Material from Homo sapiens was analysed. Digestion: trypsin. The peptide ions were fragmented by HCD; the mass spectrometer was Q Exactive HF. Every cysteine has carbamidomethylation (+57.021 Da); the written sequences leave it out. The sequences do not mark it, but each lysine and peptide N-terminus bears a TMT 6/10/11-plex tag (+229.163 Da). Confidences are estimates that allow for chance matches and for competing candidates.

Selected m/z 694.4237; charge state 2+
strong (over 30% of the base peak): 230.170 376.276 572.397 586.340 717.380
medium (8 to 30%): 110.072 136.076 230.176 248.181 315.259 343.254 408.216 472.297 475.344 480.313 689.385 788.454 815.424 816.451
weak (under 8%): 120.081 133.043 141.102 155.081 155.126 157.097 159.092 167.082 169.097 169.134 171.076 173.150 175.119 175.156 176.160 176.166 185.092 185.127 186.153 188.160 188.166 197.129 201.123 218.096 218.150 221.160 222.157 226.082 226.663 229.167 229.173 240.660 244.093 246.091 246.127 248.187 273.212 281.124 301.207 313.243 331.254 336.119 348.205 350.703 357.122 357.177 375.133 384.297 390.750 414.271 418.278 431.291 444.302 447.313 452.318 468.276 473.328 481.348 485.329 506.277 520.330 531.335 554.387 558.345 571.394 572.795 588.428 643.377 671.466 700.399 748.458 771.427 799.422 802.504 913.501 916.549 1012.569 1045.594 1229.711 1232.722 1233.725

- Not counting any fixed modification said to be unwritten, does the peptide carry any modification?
  Negative.

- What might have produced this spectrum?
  {"IENMVPVK": "firm, 99%"}

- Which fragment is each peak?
  230.17 → whole tag
572.40 → y3
376.28 → y1
717.38 → b4
586.34 → b3
343.25 → b1
689.39 → a4
816.45 → b5
315.26 → a1
475.34 → y2
472.30 → b2
788.45 → a5
671.47 → y4
244.09 → internal EN
558.35 → a3
444.30 → a2
375.13 → internal ENM
1045.59 → y7
197.13 → internal VP
226.08 → internal EN-H2O
916.55 → y6
169.13 → internal VP-CO
357.12 → internal ENM-H2O
802.50 → y5
246.09 → internal NM
1012.57 → b7
913.50 → b6
554.39 → y3-H2O
799.42 → b5-NH3
218.10 → internal NM-CO

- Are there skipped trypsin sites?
  Zero missed sites.